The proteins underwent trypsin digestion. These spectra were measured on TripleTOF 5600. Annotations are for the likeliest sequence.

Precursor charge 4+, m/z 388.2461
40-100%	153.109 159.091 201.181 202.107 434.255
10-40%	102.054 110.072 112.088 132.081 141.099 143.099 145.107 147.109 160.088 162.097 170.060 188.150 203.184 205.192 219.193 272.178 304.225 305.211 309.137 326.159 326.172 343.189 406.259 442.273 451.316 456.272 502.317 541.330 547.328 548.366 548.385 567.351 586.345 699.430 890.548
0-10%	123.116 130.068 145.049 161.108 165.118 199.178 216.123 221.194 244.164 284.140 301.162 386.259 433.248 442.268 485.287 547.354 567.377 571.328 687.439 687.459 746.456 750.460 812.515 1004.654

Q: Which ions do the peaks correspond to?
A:
| m/z | ion |
|---|---|
| 451.316 | y1 +K[iTRAQ8plex] |
| 548.366 | y2 +P |
| 890.548 | y4 +WR |
| 502.317 | y5 2+ +L |
| 434.255 | b1 +[iTRAQ8plex]-E |
| 687.439 | y3-NH3 |
| 541.330 | b6-H2O 2+ |
| 406.259 | a1 |
| 456.272 | int. LWR |
| 102.054 | Imm-E |
| 159.091 | Imm-W |
| 305.211 | intact tag |

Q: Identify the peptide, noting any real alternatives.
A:
  [iTRAQ8plex]-EILWRPK[iTRAQ8plex] (almost certain)

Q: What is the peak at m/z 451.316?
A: The identity of the m/z 451.316 peak is y1: the last residue (K), charge 1+.

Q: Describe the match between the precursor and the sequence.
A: Error in ppm: -3.1 (calculated m/z 388.2473).